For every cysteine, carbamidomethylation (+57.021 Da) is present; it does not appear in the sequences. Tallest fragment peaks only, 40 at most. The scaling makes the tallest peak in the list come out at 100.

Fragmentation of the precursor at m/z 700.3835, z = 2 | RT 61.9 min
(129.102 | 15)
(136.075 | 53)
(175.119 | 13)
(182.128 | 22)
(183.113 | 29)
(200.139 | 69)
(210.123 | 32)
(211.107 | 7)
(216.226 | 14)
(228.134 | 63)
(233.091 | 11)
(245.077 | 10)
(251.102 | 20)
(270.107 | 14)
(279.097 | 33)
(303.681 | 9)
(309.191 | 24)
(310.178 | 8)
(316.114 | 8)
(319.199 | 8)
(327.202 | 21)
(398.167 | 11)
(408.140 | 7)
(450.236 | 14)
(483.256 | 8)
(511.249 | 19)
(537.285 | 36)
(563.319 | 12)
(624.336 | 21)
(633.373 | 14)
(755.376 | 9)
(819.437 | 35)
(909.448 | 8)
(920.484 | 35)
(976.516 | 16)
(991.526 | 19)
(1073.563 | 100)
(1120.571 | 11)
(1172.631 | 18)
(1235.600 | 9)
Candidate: QVVPGDQLIMTAK (0.99)
Calculated monoisotopic mass: 1398.7541 Da
Intensity explained: 61%
Bonds covered: 6 of 12
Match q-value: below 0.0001
Order not fixed by the main ion series: Q1-V2, G5-L8, T11-K13
Annotated peaks: 129.102 [y1-H2O+] | 200.139 [a2+] | 210.123 [b2-H2O+] | 211.107 [b2-NH3+] | 228.134 [b2+] | 270.107 [int(PGD)] | 309.191 [b3-H2O+] | 310.178 [b3-NH3+] | 319.199 [y3+] | 327.202 [b3+] | 398.167 [int(PGDQ)] | 450.236 [y4+] | 511.249 [int(PGDQL)] | 537.285 [y10++] | 563.319 [y5+] | 624.336 [int(PGDQLI)] | 819.437 [b8-H2O+] | 976.516 [y9+] | 1073.563 [y10+] | 1172.631 [y11+]

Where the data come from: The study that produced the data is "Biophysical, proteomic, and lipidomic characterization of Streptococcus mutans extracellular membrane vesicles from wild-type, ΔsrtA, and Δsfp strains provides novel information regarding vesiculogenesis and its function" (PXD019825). The material is from Streptococcus mutans serotype C. Conditions of this sample: material: cytoplasmic membrane; medium: Terleckyj defined medium; genotype: wild type. Digestion of the proteins employed trypsin. The spectra were recorded on Q Exactive HF.